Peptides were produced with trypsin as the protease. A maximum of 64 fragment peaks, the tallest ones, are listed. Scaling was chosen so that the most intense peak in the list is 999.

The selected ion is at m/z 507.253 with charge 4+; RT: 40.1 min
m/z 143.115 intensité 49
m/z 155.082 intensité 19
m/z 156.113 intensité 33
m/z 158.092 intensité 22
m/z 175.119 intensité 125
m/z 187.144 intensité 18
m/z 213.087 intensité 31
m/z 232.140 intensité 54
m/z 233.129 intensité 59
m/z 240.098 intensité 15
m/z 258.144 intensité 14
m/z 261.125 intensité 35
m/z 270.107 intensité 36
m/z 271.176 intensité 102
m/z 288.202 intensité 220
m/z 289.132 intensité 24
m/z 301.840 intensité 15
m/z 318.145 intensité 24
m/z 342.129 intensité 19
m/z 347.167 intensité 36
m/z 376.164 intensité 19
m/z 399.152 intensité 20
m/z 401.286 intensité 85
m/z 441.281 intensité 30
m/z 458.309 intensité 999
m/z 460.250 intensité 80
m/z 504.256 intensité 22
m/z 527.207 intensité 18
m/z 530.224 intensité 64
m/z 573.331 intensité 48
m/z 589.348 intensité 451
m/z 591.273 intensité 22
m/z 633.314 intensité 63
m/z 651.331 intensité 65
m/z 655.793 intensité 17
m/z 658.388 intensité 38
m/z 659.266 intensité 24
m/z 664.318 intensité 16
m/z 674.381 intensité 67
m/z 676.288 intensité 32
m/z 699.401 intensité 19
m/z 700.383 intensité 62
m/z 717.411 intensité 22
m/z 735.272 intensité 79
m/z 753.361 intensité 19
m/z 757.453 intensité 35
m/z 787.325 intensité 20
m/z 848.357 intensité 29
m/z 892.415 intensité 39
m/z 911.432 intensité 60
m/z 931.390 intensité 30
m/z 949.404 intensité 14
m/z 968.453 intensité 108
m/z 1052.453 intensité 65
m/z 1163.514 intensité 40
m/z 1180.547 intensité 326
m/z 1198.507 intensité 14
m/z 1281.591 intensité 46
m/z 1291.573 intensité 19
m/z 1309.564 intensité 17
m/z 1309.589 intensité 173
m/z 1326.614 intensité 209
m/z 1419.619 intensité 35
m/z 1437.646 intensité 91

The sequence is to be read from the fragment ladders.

Neutral mass 2024.983 Da (precursor m/z 507.253, 4+).

Series: y; read from: C-terminus; start: water plus a proton (19.018):
y1 175.119: +156.101 = R
y2 288.202: +113.083 = L/I
y3 401.286: +113.084 = L/I
y4 458.309: +57.023 = G
y5 589.348: +131.039 = M
y6 717.411: +128.063 = Q
Intact peptide (MH+) less the final y ion: 1308.58 = unidentified residues

We read the b series from the N-terminus, starting from a proton (1.007):
b2 289.132: +288.125 = tentatively C(+57.02) + K, order unknown
b3 376.164: +87.032 = S
b4 504.256: +128.092 = K
b5 651.331: +147.075 = F
b7 911.432: +260.101 = tentatively E + M, or L/I + M(+15.99), or P + Y, order unknown
b8 968.453: +57.021 = G
b10 1180.547: +212.094 = tentatively D + P, order unknown
b11 1309.589: +129.042 = E
b12 1437.646: +128.057 = Q

What the steps support is {288.125}SKF{260.101}G{212.094}EQMGLLR; they leave the rest open. Read L as L or I.

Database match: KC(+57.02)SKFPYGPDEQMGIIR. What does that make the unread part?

The gap of 288.125 is KC(+57.02), calculated 288.126.
The gap of 260.101 is PY, calculated 260.116.
The gap of 212.094 is PD, calculated 212.080.
Calculated mass 2024.981 Da; observed 2024.983 Da.

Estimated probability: 0.99
Fragment ions:
175.119	y1 +R
288.202	y2 +I
401.286	y3 +I
458.309	y4 +G
589.348	y5 +M
717.411	y6 +Q
289.132	b2 +KC(+57.02)
376.164	b3 +S
504.256	b4 +K
651.331	b5 +F
911.432	b7 +PY
968.453	b8 +G
1180.547	b10 +PD
1309.589	b11 +E
1437.646	b12 +Q
158.092	y1-NH3
271.176	y2-NH3
441.281	y4-NH3
700.383	y6-NH3
753.361	y13-NH3^2
1163.514	b10-NH3
1291.573	b11-H2O
1419.619	b12-H2O
1281.591	a11
155.082	internal-GP
213.087	internal-PD
233.129	internal-PY-CO
261.125	internal-PY
270.107	internal-GPD
318.145	internal-PYG
342.129	internal-PDE
399.152	internal-GPDE
530.224	internal-PYGPD
659.266	internal-PYGPDE
Likely co-fragmented peptide: M(+15.99)YHSEAITLLDGR, 3+, precursor 507.92. Ions: y2 232.140, y3 347.167, y4 460.250, y5 573.331, y6 674.381, b6 735.272, b7 848.357, b8 949.404